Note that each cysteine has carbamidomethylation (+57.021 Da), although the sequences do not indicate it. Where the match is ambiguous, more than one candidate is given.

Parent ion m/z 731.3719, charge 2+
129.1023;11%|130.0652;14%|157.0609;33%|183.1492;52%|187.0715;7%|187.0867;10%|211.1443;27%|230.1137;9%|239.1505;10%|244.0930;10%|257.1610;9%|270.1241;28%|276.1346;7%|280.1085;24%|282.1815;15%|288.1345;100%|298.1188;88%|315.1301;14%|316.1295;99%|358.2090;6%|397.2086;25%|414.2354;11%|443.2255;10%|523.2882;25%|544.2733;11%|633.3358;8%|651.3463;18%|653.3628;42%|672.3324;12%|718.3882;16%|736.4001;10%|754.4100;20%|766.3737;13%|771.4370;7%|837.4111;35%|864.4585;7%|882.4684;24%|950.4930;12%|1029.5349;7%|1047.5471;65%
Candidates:
- EWVPIADQKTQF (99%)
Mods: none | Monoisotopic mass: 1460.7300 Da | Error: -0.5 ppm | Explained intensity: 74% | Bond coverage: 7 of 11 | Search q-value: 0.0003 | Protein's organism: Caenorhabditis elegans
Peak assignments:
183.1492  internal PI-CO
187.0715  internal AD
211.1443  internal PI
230.1137  internal TQ
244.0930  internal DQ
257.1610  internal QK
276.1346  y(2)-H2O
282.1815  internal PIA
288.1345  a(2)
298.1188  b(2)-H2O
315.1301  internal ADQ
316.1295  b(2)
358.2090  internal QKT
397.2086  internal PIAD
443.2255  internal ADQK
523.2882  y(4)
633.3358  y(5)-H2O
651.3463  y(5)
653.3628  internal PIADQK
766.3737  y(6)
837.4111  y(7)
950.4930  y(8)
1029.5349  y(9)-H2O
1047.5471  y(9)

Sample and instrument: Sampled organism(s): Caenorhabditis elegans. Protein cleavage by chymotrypsin.